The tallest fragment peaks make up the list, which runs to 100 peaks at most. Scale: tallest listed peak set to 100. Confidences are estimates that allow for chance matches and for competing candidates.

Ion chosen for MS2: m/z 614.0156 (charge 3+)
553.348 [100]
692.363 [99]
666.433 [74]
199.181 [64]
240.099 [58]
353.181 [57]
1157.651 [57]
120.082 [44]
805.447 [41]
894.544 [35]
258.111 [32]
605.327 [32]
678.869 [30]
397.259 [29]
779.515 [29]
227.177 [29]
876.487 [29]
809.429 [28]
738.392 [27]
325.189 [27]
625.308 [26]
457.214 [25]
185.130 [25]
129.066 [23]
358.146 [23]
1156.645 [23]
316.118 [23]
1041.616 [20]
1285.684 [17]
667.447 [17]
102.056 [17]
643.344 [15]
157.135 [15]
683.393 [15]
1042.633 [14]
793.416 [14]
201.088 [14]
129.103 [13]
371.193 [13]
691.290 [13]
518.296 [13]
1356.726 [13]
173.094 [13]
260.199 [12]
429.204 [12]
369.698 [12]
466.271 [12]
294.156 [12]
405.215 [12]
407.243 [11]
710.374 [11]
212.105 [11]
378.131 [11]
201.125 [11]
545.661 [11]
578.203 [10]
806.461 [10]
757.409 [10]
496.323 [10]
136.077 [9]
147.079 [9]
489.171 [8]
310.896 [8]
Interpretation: IIPMEVPALAISSTEIR
Confidence in the match: 90%
Modified residues: none
Monoisotopic mass: 1839.0176 Da
Error: +4.0 ppm
Explained intensity: 31%
Bonds covered: 7 of 16
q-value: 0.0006
Order taken from the database: P3-V6, P7-L9, T14-R17
Assigned peaks: 692.363: y6, 199.181: a2, 1157.651: y11, 805.447: y7, 605.327: y5, 227.177: b2, 876.487: y8, 625.308: int(PMEVPA), 457.214: int(PMEV), 358.146: int(PME), 102.056: immonium E, 683.393: b6, 518.296: y4

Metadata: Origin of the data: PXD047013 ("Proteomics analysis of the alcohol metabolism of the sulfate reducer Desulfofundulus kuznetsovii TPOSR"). Organism(s): Desulfofundulus sp. TPOSR. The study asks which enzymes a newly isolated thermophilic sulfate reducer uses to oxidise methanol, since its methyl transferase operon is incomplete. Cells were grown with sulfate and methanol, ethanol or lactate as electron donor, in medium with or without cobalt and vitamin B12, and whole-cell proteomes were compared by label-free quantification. Sample conditions: strain: TPOSR (DSM 110707); genome: GCF_011393055.1; material: cells; treatment: lactate (20 mM) as electron donor; time: mid-exponential phase. The digestion used trypsin. Run on Orbitrap Exploris 480, fragmented with HCD.